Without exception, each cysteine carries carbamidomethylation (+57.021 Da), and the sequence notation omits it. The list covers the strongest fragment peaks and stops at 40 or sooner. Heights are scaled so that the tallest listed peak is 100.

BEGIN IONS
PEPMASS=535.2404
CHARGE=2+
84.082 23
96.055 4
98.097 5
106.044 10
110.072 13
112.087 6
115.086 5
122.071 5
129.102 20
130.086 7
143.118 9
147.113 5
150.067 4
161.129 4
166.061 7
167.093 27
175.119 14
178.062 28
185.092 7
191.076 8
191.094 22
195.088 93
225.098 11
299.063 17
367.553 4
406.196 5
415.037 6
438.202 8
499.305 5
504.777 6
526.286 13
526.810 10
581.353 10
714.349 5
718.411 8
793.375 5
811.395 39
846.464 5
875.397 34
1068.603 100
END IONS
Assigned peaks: y1 +K (147.11), y4 +SGM(+15.99) (438.20), y9 (875.40), b2 +GH (195.09), y1-18 (129.10), y1-17 (130.09), y9-64 (811.40), a2 (167.09), imm(K-17) (84.08), imm(H) (110.07)
Possible peptides:
1) GHPGPEGSGM(+15.99)K | 0.90
Modifications: oxidation on M10; Molecular formula: C43H68N14O16S; Mass error: +0.4 ppm; Bonds covered: 3 of 10; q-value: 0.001; Species: Streptomyces rimosus; Neutral mass: 1068.466 Da; Order taken from the database: G1-H2, P3-G7, S8-M10

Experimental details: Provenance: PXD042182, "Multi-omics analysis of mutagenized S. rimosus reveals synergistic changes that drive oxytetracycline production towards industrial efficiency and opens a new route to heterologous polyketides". In terms of species, the sample is from Streptomyces rimosus subsp. rimosus. Experimental condition: material: cells. Proteolytic enzyme: trypsin. The mass spectrometer used for acquisition was Q Exactive HF. Multiply charged fragments may be listed at their singly charged m/z, since the data were charge-deconvoluted.